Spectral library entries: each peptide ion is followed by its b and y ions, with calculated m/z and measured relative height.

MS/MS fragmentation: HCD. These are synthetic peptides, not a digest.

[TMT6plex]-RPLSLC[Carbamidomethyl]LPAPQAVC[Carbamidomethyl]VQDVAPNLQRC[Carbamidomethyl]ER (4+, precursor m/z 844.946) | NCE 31
175.119	7	y(1)
478.781	43	b(6)++
535.323	86	b(7)++
583.849	29	b(8)++
619.368	100	b(9)++
621.822	43	y(10)++
714.018	64	y(18)+++
731.924	14	b(11)++
743.365	14	y(12)++
767.442	21	b(12)++
770.048	14	y(20)+++
792.899	7	y(13)++
816.977	14	b(13)++
872.914	29	y(14)++
922.449	21	y(15)++
956.555	7	b(6)
957.967	29	y(16)++
1021.997	7	y(17)++
1068.069	14	b(17)++
1069.639	29	b(7)
1070.523	86	y(18)++
1106.042	14	y(19)++
1154.568	71	y(20)++
1237.729	21	b(9)

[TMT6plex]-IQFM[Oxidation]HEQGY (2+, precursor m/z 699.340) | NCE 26
182.081	8	y(1)
239.103	6	y(2)
343.254	6	b(1)
367.161	14	y(3)
451.741	21	b(5)++
471.313	9	b(2)
496.204	4	y(4)
516.263	66	b(6)++
580.292	100	b(7)++
608.803	52	b(8)++
633.263	14	y(5)
765.417	31	b(4)
780.298	2	y(6)
902.476	22	b(5)
927.367	1	y(7)
1031.518	27	b(6)
1055.425	2	y(8)

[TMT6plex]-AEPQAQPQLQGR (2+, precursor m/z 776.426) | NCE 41
175.119	20	y(1)
232.140	10	y(2)
301.207	72	b(1)
360.199	9	y(3)
430.250	100	b(2)
449.249	3	y(8)++
473.283	9	y(4)
527.303	7	b(3)
601.342	2	y(5)
655.361	35	b(4)
698.394	52	y(6)
726.398	31	b(5)
826.453	20	y(7)
854.457	38	b(6)
897.490	16	y(8)
1025.549	6	y(9)
1079.568	5	b(8)
1122.601	80	y(10)
1192.652	1	b(9)
1251.644	8	y(11)

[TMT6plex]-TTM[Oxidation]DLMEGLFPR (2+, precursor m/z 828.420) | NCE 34
175.119	43	y(1)
272.172	38	y(2)
331.218	74	b(1)
419.240	13	y(3)
432.266	20	b(2)
532.324	5	y(4)
589.346	100	y(5)
694.328	26	b(4)
718.388	11	y(6)
807.412	21	b(5)
849.429	20	y(7)
962.513	96	y(8)
1067.495	13	b(7)
1077.540	14	y(9)
1124.516	16	b(8)
1237.601	9	b(9)
1325.623	6	y(11)

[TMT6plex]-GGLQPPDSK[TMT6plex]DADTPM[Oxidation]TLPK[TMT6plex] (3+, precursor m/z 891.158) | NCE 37
287.192	4	b(1)
344.213	9	b(2)
376.276	9	y(1)
457.297	27	b(3)
466.278	2	y(6)++
473.328	100	y(2)
585.356	70	b(4)
586.413	9	y(3)
669.893	4	b(9)++
682.409	2	b(5)
687.460	7	y(4)
727.406	24	b(10)++
762.925	4	b(11)++
820.438	50	b(12)++
870.962	12	b(13)++
889.492	4	y(12)++
894.488	15	b(7)
931.548	4	y(6)
981.520	1	b(8)
1032.596	3	y(7)
1043.530	1	b(16)++
1044.058	4	y(15)++
1100.072	1	b(17)++
1218.660	2	y(9)

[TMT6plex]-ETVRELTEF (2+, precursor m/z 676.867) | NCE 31
166.086	10	y(1)
295.129	3	y(2)
358.219	12	b(4)++
359.213	16	b(1)
396.177	3	y(3)
422.740	15	b(5)++
460.260	7	b(2)
479.282	11	b(6)++
509.261	1	y(4)
529.806	17	b(7)++
559.329	15	b(3)
594.327	100	b(8)++
715.430	2	b(4)
794.404	5	y(6)
844.473	2	b(5)
893.473	7	y(7)
957.557	4	b(6)
994.520	24	y(8)
1058.604	4	b(7)
1187.647	4	b(8)

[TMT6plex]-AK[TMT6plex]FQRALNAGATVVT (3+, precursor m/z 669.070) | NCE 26
120.066	17	y(1)
219.134	61	y(2)
318.202	2	y(3)
729.951	2	b(9)++
758.462	2	b(10)++
793.980	17	b(11)++
844.504	88	b(12)++
894.038	100	b(13)++
943.572	15	b(14)++

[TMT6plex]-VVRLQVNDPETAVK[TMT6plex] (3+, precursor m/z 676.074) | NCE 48
292.708	19	b(3)++
329.239	62	b(1)
376.276	100	y(1)
413.279	17	b(5)++
428.307	39	b(2)
462.813	5	b(6)++
475.344	43	y(2)
519.835	20	b(7)++
546.381	26	y(3)
577.348	78	b(8)++
584.408	8	b(3)
625.875	3	b(9)++
647.429	23	y(4)
690.396	5	b(10)++
697.492	14	b(4)
776.472	8	y(5)
873.524	17	y(6)
1153.689	18	b(8)

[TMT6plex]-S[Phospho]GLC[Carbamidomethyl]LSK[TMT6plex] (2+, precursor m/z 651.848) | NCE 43
368.715	1	y(4)++
376.276	92	y(1)
397.169	21	b(1)
454.190	9	b(2)
463.308	100	y(2)
567.274	6	b(3)
576.392	36	y(3)
727.305	2	b(4)
736.422	26	y(4)
849.507	5	y(5)
906.528	13	y(6)

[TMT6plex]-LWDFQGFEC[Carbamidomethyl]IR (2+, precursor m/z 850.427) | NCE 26
175.119	23	y(1)
288.203	3	y(2)
343.254	50	b(1)
448.234	16	y(3)
529.334	19	b(2)
577.276	4	y(4)
644.361	100	b(3)
724.345	3	y(5)
781.366	14	y(6)
791.429	11	b(4)
909.425	8	y(7)
919.488	15	b(5)
976.509	9	b(6)
1056.493	85	y(8)
1123.577	8	b(7)
1171.520	18	y(9)
1252.620	15	b(8)
1357.599	39	y(10)
1412.651	8	b(9)
1525.735	9	b(10)

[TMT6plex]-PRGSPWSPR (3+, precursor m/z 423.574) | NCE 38
136.589	2	y(2)++
175.119	80	y(1)
180.106	1	y(3)++
242.166	39	b(2)++
270.676	27	b(3)++
272.172	48	y(2)
314.192	32	b(4)++
321.672	56	y(5)++
359.204	98	y(3)
362.719	16	b(5)++
365.188	2	y(6)++
455.758	48	b(6)++
499.274	56	b(7)++
545.283	100	y(4)
627.378	6	b(4)
642.336	77	y(5)
724.430	3	b(5)
729.368	9	y(6)
786.389	25	y(7)
910.510	5	b(6)

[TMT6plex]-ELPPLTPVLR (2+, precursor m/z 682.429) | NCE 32
175.119	25	y(1)
288.203	1	y(2)
359.213	63	b(1)
446.784	9	y(8)++
472.297	77	b(2)
484.324	6	y(4)
569.350	7	b(3)
585.372	3	y(5)
779.486	8	b(5)
795.509	14	y(7)
880.534	20	b(6)
892.561	100	y(8)
1005.646	26	y(9)
1076.655	6	b(8)
1189.739	7	b(9)